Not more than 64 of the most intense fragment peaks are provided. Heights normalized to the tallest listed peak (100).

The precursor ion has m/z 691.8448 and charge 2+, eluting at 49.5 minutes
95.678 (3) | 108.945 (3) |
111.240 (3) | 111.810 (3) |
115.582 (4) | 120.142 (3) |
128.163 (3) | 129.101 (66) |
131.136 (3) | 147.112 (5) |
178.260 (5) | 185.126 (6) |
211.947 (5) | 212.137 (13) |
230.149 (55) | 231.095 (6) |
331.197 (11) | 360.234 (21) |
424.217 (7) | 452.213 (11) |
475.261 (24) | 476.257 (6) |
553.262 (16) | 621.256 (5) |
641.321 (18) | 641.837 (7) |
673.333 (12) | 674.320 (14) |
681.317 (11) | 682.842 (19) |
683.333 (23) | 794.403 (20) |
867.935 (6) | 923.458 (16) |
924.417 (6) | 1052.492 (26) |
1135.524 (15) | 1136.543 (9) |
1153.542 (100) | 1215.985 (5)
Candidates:
  TKTEELQTSSMK | 99%
Mods: none
Error: -0.6 ppm
Explained intensity: 73%
Cleavages seen: 9 of 11
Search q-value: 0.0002
Residues the ladder does not order: S9-M11
Marked peaks:
95.678 (3) (?) | 108.945 (3) (?) |
111.240 (3) (?) | 111.810 (3) (?) |
115.582 (4) (?) | 120.142 (3) (?) |
128.163 (3) (?) | 129.101 (66) (y1-H2O) |
131.136 (3) (?) | 147.112 (5) (y1) |
178.260 (5) (?) | 185.126 (6) (?) |
211.947 (5) (?) | 212.137 (13) (b2-H2O) |
230.149 (55) (b2) | 231.095 (6) (int. TE) |
331.197 (11) (b3) | 360.234 (21) (?) |
424.217 (7) (?) | 452.213 (11) (y4) |
475.261 (24) (?) | 476.257 (6) (?) |
553.262 (16) (y5) | 621.256 (5) (?) |
641.321 (18) (y11(2+)) | 641.837 (7) (?) |
673.333 (12) (?) | 674.320 (14) (?) |
681.317 (11) (y6) | 682.842 (19) (precursor-H2O(2+)) |
683.333 (23) (precursor-NH3(2+)) | 794.403 (20) (y7) |
867.935 (6) (?) | 923.458 (16) (y8) |
924.417 (6) (?) | 1052.492 (26) (y9) |
1135.524 (15) (y10-H2O) | 1136.543 (9) (?) |
1153.542 (100) (y10) | 1215.985 (5) (?)

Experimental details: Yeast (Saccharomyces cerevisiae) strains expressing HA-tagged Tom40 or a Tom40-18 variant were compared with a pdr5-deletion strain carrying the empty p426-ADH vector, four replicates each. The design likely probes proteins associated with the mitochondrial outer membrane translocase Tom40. Sample details: organism: Saccharomyces cerevisiae. The sample was digested using trypsin. How were the ions fragmented? By HCD.